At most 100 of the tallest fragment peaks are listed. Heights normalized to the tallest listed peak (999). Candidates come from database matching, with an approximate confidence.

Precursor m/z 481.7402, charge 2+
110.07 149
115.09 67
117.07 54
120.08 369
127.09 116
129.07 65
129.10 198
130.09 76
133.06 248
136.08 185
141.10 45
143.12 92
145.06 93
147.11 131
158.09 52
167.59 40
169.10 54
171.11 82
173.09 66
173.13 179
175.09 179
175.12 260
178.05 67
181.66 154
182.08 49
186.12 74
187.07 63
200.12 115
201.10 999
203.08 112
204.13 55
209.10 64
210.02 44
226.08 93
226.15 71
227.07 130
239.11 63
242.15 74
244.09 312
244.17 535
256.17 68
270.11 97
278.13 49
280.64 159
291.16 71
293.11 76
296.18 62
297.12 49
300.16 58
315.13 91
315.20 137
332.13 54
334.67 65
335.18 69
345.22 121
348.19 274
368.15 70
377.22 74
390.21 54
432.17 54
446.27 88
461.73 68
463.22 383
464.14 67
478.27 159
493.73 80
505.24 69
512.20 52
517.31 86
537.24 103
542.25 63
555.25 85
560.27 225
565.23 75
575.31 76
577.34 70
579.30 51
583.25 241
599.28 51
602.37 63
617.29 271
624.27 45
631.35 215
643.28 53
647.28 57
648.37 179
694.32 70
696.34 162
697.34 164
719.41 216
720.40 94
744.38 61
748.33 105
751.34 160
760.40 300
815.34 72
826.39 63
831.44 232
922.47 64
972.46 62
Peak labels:
175.12  y1 +R
345.22  y3 +GL
446.27  y4 +T
517.31  y5 +A
631.35  y6 +N
760.40  y7 +E
831.44  y8 +A
203.08  b2 +MA
332.13  b3 +E
158.09  y1-NH3
175.09  a2
Putative peptide: MAENATGLR (90%)
PTMs: none
Chemical formula: C38H67N13O14S
Precursor error: +0.8 ppm
Share of listed intensity explained: 14%
Bonds covered: 7 of 8
Source protein: DNA polymerase III subunit alpha (dnaE1, P9WNT7)
Peptide ends: one end was not made by the enzyme
Residues the ladder does not order: G7-L8

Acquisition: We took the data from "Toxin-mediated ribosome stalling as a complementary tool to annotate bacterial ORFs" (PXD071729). The sample derives from Mycobacterium tuberculosis H37Rv. Protein cleavage by trypsin. Recorded on Orbitrap Eclipse.